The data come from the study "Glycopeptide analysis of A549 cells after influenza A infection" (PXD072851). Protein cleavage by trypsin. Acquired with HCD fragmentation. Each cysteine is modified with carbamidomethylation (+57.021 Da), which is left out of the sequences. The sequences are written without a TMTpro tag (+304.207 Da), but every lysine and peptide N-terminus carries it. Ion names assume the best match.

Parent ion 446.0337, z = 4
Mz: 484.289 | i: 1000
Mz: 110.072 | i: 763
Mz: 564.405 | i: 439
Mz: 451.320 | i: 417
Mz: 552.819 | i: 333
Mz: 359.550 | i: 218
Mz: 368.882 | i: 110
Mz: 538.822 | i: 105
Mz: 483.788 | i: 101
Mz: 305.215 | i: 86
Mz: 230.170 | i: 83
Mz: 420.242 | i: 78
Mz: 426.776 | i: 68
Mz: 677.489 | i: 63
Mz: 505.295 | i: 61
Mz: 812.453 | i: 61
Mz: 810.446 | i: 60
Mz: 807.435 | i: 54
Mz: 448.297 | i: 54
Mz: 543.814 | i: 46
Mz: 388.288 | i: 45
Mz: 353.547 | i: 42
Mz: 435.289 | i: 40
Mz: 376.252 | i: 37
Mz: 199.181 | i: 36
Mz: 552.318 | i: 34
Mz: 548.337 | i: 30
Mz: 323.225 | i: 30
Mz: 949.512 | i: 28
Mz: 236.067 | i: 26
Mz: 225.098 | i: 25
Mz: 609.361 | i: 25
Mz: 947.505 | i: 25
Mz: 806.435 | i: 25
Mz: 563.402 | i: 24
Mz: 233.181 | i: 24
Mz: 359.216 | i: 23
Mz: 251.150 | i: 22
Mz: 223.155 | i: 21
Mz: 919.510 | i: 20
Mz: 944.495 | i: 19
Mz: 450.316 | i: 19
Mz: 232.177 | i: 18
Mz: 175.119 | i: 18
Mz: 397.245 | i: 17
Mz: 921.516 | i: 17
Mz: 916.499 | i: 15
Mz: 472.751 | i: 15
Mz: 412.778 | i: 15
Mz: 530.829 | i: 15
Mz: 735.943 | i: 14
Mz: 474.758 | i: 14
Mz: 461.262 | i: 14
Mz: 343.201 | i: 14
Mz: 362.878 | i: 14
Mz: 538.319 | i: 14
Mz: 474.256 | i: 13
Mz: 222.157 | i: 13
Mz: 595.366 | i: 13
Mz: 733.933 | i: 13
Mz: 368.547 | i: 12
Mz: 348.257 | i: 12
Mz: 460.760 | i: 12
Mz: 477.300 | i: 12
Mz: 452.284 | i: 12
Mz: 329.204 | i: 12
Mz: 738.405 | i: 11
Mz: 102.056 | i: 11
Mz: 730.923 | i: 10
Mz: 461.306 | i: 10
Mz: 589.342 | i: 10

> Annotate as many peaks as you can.
immonium H (110.072), int. HL-CO (223.155), int. HL (251.150), cleaved tag (305.215), b4+++ (368.882), b1+ (420.242), b2++ (426.776), y1+ (451.320), b3++ (484.289), b4-H2O++ (543.814), int. KD (548.337), b4++ (552.819), y2+ (564.405), b5++ (609.361), y3+ (677.489)

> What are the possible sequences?
1. DKDHLLK, probability 0.99

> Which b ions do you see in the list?
b1, b2, b3, b4 and b5.

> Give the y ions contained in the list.
y1, y2 and y3.